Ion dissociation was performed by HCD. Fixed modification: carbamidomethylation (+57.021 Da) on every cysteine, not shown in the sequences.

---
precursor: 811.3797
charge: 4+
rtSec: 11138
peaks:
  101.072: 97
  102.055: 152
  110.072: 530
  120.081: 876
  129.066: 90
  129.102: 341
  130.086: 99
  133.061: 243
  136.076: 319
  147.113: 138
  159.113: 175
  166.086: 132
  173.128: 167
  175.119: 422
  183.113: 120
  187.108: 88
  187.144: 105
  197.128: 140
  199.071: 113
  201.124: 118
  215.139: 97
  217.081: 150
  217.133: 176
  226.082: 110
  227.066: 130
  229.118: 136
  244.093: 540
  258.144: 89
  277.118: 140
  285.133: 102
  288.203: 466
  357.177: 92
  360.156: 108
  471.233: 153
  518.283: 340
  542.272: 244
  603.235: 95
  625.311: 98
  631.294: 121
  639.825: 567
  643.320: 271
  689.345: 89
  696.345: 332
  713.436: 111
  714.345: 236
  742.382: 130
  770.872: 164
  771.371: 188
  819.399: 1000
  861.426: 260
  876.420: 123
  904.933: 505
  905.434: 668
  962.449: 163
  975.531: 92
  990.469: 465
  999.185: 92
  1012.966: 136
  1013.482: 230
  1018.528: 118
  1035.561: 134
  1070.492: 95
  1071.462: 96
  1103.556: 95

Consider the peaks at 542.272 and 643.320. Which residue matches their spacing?
The spacing comes out at 101.048. That corresponds to threonine (T), residue mass 101.048.

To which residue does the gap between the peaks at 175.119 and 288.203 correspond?
Difference 113.084, in line with leucine or isoleucine (L/I) (residue mass 113.084).

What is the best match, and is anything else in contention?
SVFHATAFELDTDGNPFDQDIYGREELR (99%)

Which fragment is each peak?
101.072 immonium Q
102.055 immonium E
110.072 immonium H
120.081 immonium F
136.076 immonium Y
159.113 a2
175.119 y1
187.108 b2
199.071 internal-DT-H2O
201.124 internal-LD-CO
217.081 internal-DT
229.118 internal-LD
244.093 internal-DQ
277.118 internal-FE
285.133 internal-FH
288.203 y2
357.177 internal-QDI
360.156 internal-PFD
471.233 b4
518.283 y8^2+
542.272 b5
625.311 b6-H2O
639.825 y10^2+
643.320 b6
696.345 b7-H2O
742.382 y6-NH3
770.872 y12^2+
771.371 y12^2+ isotope
819.399 y13^2+
861.426 b8
876.420 y14^2+
904.933 y15^2+
905.434 y15^2+ isotope
962.449 y16^2+
990.469 b9
1012.966 y17^2+
1018.528 y8-NH3
1035.561 y8
1070.492 y18^2+
1103.556 b10